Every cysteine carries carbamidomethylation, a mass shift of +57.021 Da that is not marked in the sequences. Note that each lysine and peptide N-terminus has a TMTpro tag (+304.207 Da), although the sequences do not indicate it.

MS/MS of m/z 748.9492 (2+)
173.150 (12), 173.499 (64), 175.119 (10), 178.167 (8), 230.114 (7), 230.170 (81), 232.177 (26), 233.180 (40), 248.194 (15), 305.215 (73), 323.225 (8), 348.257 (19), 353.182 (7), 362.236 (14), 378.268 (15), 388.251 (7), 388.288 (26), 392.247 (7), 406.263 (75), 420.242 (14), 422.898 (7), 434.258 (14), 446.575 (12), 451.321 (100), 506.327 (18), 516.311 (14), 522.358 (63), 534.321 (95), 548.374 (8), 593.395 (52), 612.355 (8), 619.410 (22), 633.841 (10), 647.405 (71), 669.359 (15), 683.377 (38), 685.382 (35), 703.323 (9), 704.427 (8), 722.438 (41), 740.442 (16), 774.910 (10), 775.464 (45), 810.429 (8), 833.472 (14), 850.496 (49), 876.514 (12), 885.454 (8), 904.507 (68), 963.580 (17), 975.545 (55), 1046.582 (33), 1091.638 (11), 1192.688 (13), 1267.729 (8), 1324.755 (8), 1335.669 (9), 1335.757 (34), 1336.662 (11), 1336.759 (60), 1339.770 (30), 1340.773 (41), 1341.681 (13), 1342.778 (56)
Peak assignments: tag ion at 305.22, a1 at 378.27, b1 at 406.26, y1 at 451.32, a2 at 506.33, b2-H2O at 516.31, y2 at 522.36, b2 at 534.32, y3 at 593.40, a3 at 619.41, b3 at 647.41, y4-H2O at 704.43, y4 at 722.44, p-NH3(2+) at 740.44, b4 at 775.46, y5-NH3 at 833.47, y5 at 850.50, a5 at 876.51, b5 at 904.51, y6 at 963.58, b6 at 975.55, b7 at 1046.58, y7 at 1091.64
Proposed peptide: TQIQEAAK
Estimated confidence: near certain
Alternative assignments: nothing close
Elemental formula: C53[13C]14H115N13[15N]4O20 | Mass error: -1.1 ppm | Intensity explained: 54% | Bonds covered: 7 of 7 | From protein: SPARC/osteonectin, cwcv and kazal like domains proteoglycan 2 (Spock2, A0ABK0M3A9) | Position in protein: 319-326 | Residues the ladder does not order: none

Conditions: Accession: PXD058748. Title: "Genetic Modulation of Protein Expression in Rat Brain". The specimen is from Rattus norvegicus. Sample conditions: material: whole brain. Proteins were subjected to digestion with trypsin. The instrument in this experiment was Orbitrap Fusion; ions were fragmented by HCD.